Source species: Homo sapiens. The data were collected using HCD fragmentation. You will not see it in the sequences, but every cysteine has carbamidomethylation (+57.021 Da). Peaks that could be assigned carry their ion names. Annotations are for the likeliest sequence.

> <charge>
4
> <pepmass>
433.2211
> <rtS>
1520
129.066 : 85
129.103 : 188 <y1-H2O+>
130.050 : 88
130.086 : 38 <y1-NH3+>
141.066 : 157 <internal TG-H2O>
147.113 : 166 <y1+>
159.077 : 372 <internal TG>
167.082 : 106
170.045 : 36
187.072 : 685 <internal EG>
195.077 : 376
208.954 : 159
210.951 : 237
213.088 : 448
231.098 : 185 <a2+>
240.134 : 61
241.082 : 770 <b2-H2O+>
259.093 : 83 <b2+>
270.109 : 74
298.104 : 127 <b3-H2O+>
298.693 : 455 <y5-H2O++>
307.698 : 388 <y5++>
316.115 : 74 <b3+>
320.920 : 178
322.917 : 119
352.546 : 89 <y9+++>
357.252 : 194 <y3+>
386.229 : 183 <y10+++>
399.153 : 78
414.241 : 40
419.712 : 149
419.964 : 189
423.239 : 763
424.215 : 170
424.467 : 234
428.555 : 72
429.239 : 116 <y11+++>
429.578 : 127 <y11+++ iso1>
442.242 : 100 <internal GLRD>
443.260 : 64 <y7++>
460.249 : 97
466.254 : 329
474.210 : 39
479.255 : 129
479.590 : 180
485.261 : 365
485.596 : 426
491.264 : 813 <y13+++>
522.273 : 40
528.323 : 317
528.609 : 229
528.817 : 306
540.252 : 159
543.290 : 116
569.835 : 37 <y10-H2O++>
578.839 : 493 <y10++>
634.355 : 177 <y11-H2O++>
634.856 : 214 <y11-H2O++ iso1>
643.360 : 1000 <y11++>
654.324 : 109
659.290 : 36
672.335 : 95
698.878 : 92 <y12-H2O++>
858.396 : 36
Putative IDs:
- EEGEETGLRDEKPIK: very high
Theoretical neutral mass: 1728.8530 Da | Error: +1.3 ppm | Share of listed intensity explained: 53% | Observed mass: 1728.855 Da | Residues whose order the peaks leave open: G7-L8, R9-D10, E11-K12, P13-I14